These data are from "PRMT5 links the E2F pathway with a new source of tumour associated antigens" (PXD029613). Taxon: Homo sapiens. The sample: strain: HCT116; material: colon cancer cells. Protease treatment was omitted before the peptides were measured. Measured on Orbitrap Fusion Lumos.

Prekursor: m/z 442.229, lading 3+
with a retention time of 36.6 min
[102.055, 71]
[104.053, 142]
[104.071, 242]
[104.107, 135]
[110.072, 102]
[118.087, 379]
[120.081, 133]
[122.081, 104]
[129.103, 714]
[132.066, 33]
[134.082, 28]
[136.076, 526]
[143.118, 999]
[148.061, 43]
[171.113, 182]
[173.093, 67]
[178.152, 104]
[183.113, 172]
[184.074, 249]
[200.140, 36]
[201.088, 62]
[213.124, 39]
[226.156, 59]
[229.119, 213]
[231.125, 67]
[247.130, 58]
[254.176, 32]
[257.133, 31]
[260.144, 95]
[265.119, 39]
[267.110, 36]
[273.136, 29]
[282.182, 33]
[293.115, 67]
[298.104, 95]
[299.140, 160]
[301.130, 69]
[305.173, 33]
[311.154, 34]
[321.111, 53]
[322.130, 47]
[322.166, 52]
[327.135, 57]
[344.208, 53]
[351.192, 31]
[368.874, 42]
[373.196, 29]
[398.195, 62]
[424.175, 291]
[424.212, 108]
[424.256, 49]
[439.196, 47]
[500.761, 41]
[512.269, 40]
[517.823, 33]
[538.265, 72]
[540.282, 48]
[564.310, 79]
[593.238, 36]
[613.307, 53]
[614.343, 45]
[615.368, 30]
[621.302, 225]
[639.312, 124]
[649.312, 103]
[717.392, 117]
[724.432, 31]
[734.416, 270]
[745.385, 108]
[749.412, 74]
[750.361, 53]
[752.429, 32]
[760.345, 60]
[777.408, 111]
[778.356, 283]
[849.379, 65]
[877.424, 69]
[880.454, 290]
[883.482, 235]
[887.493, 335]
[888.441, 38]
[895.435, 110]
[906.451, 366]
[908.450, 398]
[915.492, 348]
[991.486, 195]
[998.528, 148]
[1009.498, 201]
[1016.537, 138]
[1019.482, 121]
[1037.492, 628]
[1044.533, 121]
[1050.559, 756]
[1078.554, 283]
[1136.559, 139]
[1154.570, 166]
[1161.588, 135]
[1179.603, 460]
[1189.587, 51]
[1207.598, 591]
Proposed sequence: GLMKGKHYYEV (99%)
PTMs: none; Formula: C61H93N15O16S; Share of listed intensity explained: 43%; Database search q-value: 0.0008; From protein: ATP-dependent RNA helicase DDX1 (DDX1, Q92499); Residues: 127-137; Observed mass: 1323.665 Da
Fragment annotation: a2 = 143.118; a9 = 1050.559; b10 = 1207.598; imm. Y = 136.076; a10 = 1179.603; y1 = 118.087; b8 = 915.492; a8 = 887.493; b9 = 1078.554; b7-H2O = 734.416; y2-H2O = 229.119; b2 = 171.113; y9 = 1154.570; imm. M = 104.053; y9-H2O = 1136.559; y7 = 895.435; imm. H = 110.072; imm. E = 102.055; y7-H2O = 877.424; y2 = 247.130; b10-H2O = 1189.587; y8^2 = 512.269; int. HYYE = 593.238; b7 = 752.429; a7 = 724.432; b6 = 615.368